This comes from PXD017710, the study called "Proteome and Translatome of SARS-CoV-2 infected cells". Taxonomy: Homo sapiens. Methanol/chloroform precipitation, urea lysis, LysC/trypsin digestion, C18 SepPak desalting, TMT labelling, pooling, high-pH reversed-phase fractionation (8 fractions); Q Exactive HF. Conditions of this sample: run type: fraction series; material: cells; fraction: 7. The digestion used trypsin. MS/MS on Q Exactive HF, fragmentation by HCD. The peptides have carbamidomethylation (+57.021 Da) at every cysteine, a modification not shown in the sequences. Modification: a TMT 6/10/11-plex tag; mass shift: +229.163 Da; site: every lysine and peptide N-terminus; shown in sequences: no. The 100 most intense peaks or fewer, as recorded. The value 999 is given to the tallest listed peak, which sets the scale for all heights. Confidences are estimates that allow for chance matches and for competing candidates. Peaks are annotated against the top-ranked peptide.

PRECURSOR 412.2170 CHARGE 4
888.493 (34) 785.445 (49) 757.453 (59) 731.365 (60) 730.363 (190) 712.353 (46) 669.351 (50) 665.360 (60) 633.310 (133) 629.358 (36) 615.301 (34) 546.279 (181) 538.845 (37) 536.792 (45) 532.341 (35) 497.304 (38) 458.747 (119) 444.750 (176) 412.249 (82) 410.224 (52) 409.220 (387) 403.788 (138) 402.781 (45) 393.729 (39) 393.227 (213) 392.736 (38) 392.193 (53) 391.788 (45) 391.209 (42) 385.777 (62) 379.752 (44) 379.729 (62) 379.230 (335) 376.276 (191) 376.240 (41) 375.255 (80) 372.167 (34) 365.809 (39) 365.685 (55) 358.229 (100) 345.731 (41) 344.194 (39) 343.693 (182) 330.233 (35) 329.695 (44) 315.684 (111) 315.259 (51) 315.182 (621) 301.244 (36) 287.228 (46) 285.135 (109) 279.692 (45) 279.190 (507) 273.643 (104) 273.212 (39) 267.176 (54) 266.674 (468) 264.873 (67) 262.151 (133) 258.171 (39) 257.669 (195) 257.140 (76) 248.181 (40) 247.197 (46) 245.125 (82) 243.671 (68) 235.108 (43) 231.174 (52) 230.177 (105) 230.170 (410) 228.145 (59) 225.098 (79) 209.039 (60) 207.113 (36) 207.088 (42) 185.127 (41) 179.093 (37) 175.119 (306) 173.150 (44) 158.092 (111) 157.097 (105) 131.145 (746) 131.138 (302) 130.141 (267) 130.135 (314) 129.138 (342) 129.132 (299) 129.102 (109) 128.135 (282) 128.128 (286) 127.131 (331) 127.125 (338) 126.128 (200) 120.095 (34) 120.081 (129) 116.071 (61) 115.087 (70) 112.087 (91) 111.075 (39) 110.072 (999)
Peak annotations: y1 (175.119); y2 (262.151); y3 (409.220); y4 (546.279); y4(2+) (273.643); y5 (633.310); y6 (730.363); y6(2+) (365.685); b1 (358.229); b2(2+) (257.669); b3 (629.358); b3(2+) (315.182); b4(2+) (343.693); b5 (785.445); b5(2+) (393.227); b6(2+) (458.747); y1-NH3 (158.092); y2-NH3 (245.125); y3-H2O (391.209); y3-NH3 (392.193); y5-H2O (615.301); y6-H2O (712.353); b2-NH3 (497.304); b4-NH3 (669.351); a1 (330.233); a5 (757.453); internal-GV-CO (129.102); internal-GV (157.097); internal-SH-H2O (207.088); internal-FS-CO (207.113); internal-SH (225.098); internal-FS (235.108); internal-HF-CO (257.140); internal-HF (285.135); internal-SHF (372.167); Imm-H (110.072); Imm-R-NH3 (112.087); Imm-F (120.081); intact tag (230.170); reporter ion (126.128); reporter ion (127.125); reporter ion (127.131); reporter ion (128.128); reporter ion (128.135); reporter ion (129.132); reporter ion (129.138); reporter ion (130.135); reporter ion (130.141); reporter ion (131.138); reporter ion (131.145); Imm-H 13C (111.075); intact tag 13C (231.174); b2(2+) 13C (258.171); b3(2+) 13C (315.684); b4(2+) 13C (344.194); b5(2+) 13C (393.729); y3 13C (410.224); y6 13C (731.365)
Candidate: QRN[+0.9840]GVMPSHFSR
Confidence: secure, 99%
Theoretical neutral mass: 1644.8357 Da | Error: +1.9 ppm | Share of listed intensity explained: 73% | Backbone bonds with an ion: 11 of 11 | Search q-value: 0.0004 | Source protein: Small ribosomal subunit protein eS19 (RPS19, P39019) | Location: 83-94 | Species: Homo sapiens | Neutral mass: 1644.839 Da